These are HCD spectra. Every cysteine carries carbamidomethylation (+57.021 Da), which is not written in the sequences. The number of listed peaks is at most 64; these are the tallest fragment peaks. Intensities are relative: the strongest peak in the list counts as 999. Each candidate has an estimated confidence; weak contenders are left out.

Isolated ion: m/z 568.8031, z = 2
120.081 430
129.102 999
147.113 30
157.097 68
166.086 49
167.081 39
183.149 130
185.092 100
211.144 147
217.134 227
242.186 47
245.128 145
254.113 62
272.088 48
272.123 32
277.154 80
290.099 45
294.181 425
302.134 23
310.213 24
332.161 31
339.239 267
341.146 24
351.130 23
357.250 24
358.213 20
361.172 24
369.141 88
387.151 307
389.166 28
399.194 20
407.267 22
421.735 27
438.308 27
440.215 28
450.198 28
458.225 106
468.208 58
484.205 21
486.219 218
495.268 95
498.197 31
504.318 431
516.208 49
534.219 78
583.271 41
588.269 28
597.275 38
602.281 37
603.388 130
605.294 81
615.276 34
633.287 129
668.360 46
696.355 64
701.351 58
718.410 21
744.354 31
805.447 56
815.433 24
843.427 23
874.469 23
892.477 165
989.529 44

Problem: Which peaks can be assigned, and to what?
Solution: y4 (504.32), imm F (120.08), y2 (294.18), internal-PSSD (387.15), internal-PIK (339.24), a2 (217.13), internal-PSSDV (486.22), y8 (892.48), internal-PI (211.14), b2 (245.13), internal-PI-28 (183.15), y5 (603.39), b6 (633.29), internal-PS (185.09), y9^2 (495.27), a6 (605.29), y2-17 (277.15), b5 (534.22), internal-PS-28 (157.10), internal-PSS-18 (254.11), y7 (805.45), y1 (166.09), b5-18 (516.21), internal-SSD-18 (272.09), internal-IK (242.19), internal-SSD (290.10), y9 (989.53), internal-PSSDVP (583.27), internal-PS-18 (167.08), b6-18 (615.28), internal-PSS (272.12), b3 (332.16), internal-SSDV (389.17), internal-VPIK (438.31), a8 (815.43), internal-VPI (310.21), internal-SDV (302.13), y8-18 (874.47), b8 (843.43), y3 (407.27), y6 (718.41)

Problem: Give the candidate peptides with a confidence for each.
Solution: FPSSDVPIKF [0.99]

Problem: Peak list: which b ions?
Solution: b2, b3, b5, b6 and b8.

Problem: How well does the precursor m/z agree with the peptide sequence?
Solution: Theory gives m/z 568.8030; the error is then +0.3 ppm.

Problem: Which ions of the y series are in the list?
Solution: y1, y2, y3, y4, y5, y6, y7, y8 and y9.

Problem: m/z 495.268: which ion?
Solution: m/z: 495.268 | Ion: y9^2 | Description: the last 9 residues (PSSDVPIKF), charge 2+